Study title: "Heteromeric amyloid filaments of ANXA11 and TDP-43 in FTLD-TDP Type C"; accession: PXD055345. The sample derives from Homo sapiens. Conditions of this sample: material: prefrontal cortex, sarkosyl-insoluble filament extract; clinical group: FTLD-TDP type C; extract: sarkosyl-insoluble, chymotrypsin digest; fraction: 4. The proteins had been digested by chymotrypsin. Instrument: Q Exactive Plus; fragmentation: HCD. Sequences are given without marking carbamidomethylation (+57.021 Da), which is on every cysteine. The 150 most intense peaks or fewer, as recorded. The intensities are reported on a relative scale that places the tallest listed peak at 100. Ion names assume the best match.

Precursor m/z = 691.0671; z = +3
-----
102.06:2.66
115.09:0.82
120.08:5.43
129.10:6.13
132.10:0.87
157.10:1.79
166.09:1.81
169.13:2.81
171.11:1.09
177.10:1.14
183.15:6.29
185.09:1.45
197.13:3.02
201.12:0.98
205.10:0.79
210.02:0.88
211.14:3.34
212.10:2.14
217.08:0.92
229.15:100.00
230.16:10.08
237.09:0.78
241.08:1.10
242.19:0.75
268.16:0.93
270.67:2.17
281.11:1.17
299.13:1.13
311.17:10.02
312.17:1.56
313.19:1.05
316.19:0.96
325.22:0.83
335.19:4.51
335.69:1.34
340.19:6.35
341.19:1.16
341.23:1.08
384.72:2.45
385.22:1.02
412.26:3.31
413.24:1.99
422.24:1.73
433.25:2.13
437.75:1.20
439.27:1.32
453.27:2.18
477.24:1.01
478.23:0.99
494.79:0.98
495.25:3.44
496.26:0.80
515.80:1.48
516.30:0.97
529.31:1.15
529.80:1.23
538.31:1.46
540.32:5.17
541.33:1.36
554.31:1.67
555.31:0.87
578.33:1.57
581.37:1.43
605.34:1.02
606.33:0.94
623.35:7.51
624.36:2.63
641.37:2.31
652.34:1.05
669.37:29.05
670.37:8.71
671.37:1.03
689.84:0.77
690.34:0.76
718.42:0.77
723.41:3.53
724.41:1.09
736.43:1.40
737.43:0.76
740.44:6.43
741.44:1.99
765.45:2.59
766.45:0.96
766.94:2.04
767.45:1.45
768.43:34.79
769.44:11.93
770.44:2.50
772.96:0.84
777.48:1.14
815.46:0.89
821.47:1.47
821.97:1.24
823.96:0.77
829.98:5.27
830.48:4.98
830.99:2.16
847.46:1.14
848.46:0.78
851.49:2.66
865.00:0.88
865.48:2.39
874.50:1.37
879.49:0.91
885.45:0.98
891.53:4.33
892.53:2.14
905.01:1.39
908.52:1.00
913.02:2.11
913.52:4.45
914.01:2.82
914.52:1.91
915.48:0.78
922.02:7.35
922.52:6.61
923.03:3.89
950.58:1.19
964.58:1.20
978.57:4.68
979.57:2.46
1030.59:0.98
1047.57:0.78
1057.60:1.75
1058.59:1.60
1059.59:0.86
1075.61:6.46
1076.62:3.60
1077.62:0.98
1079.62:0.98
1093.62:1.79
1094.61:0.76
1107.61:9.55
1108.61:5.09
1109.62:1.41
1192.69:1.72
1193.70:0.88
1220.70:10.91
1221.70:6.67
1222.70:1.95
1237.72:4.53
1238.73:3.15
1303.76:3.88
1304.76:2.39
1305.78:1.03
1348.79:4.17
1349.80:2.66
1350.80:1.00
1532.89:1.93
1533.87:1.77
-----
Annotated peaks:
mz,ion
229.15,y2
768.43,b7
669.37,b6
769.44,b7 isotope
1220.70,b11
230.16,y2 isotope
311.17,int(PVN)
1107.61,b10
670.37,b6 isotope
922.02,b17++
1221.70,b11 isotope
922.52,b17++ isotope
1075.61,y10-H2O
740.44,a7
340.19,int(PIE)
829.98,b15++
540.32,b5
1108.61,b10 isotope
830.48,b15++ isotope
978.57,b9
335.19,b6++
913.52,b17-NH3++
1348.79,b12
923.03,b17++ 2nd isotope
1303.76,y12
1076.62,y10-H2O isotope
211.14,y2-H2O
412.26,b4
197.13,int(VP)
914.01,b17-NH3++ isotope
169.13,int(VP-CO)
851.49,y8
1349.80,b12 isotope
102.06,imm E
770.44,b7 2nd isotope
979.57,b9 isotope
384.72,b7++
1304.76,y12 isotope
865.48,b8
641.37,a6
453.27,int(PIEI)
270.67,b5++
830.99,b15++ 2nd isotope
212.10,int(NP)
433.25,b8++
913.02,b17-H2O++
413.24,y4
741.44,a7 isotope
1222.70,b11 2nd isotope
914.52,b17-NH3++ 2nd isotope
1093.62,y10
157.10,int(PS-CO)
1192.69,a11
554.31,b10++
312.17,int(PVN) isotope
821.47,b15-NH3++
538.31,y10-H2O++
185.09,int(PS)
581.37,int(PIEIK)
1109.62,b10 2nd isotope
541.33,b5 isotope
335.69,b6++ isotope
439.27,int(KPVN)
821.97,b15-NH3++ isotope
964.58,y9
950.58,a9
341.19,int(PIE) isotope
299.13,int(NPS)
341.23,b3
652.34,b6-NH3
671.37,b6 2nd isotope
385.22,b7++ isotope
1350.80,b12 2nd isotope
1077.62,y10-H2O 2nd isotope
1079.62,a10
316.19,y3
1193.70,a11 isotope
132.10,y1
772.96,b14++
325.22,int(KPV)
1094.61,y10 isotope
242.19,int(IK)
Assignment: RIAAQEVPIEIKPVNPSPL
Probability correct: 99%
PTMs: none | Molecular formula: C94H159N25O27 | Precursor error: -2.1 ppm | Intensity explained: 78% | Bond coverage: 15 of 18 | Protein: Acyl-coenzyme A thioesterase 8 (ACOT8, O14734) | Location: 177-195 | Termini: one end was not made by the enzyme